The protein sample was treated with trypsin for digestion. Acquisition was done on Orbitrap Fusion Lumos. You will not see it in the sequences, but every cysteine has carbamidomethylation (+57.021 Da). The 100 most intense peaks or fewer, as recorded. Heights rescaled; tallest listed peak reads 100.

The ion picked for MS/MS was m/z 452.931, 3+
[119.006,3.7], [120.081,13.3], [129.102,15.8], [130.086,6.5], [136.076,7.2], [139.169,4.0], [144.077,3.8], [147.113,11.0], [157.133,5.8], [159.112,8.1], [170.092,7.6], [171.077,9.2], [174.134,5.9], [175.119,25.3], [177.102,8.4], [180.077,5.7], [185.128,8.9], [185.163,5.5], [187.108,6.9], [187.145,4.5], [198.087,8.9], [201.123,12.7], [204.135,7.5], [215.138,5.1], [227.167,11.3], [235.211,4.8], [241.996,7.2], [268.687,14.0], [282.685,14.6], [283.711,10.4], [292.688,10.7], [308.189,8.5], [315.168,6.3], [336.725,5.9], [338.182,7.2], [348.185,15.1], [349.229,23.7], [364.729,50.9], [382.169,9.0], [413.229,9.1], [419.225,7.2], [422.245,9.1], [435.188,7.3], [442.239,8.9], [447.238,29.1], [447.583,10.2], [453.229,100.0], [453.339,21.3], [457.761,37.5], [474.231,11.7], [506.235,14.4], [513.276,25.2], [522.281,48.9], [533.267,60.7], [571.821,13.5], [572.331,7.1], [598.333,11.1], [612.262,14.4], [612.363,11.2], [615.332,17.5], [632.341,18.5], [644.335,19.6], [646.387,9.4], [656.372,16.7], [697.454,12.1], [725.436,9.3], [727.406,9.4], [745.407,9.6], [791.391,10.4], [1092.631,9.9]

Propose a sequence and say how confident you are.
  RKPVMLVGGAGSGK (confidence 99%)

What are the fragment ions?
129.102 y1-H2O
130.086 y1-NH3
147.113 y1
187.108 y2-NH3
204.135 y2
348.185 y4
419.225 y5
533.267 y7
612.363 b5
632.341 y8
697.454 a6
725.436 b6
727.406 y9-H2O
745.407 y9

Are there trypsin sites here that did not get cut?
The number of missed sites is 1: after R1.